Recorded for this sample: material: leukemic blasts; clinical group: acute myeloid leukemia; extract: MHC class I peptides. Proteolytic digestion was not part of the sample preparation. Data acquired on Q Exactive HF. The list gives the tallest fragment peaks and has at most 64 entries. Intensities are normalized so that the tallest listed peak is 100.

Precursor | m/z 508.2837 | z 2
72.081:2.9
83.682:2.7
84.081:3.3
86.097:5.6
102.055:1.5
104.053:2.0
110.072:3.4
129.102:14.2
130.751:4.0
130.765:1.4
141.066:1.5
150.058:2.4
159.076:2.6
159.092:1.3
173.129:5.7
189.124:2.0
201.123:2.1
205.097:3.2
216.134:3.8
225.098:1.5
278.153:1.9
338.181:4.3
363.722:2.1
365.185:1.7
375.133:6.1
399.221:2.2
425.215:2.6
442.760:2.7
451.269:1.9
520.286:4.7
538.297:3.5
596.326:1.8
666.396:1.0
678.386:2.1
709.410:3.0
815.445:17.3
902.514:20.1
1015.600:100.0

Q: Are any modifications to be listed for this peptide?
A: Nope.

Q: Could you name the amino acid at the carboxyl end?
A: Methionine, i.e. M.

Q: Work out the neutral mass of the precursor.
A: First m/z − 1.00728, then × 2: 1014.553 Da.

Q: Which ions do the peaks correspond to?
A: y1 +M = 150.058, y2 +K = 278.153, y3 +S = 365.185, y6 +SII = 678.386, y7 +H = 815.445, b2 +TV = 201.123, b3 +H = 338.181, b4 +S = 425.215, b5 +I = 538.297, y7-18^2 = 399.221, b5-18 = 520.286, a2 = 173.129, HSII internal = 451.269, imm. V = 72.081, imm. K-17 = 84.081, imm. L/I = 86.097, imm. M = 104.053, imm. H = 110.072

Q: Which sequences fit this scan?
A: TVHSIISKM (0.99)

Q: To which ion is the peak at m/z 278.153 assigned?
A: The m/z 278.153 peak is y2, meaning the last 2 residues (KM), charge 1+.

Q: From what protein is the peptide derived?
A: Eukaryotic translation initiation factor 3 subunit C-like protein (EIF3CL, B5ME19), residues 818 to 826; it is shared, with other genes numbering 1.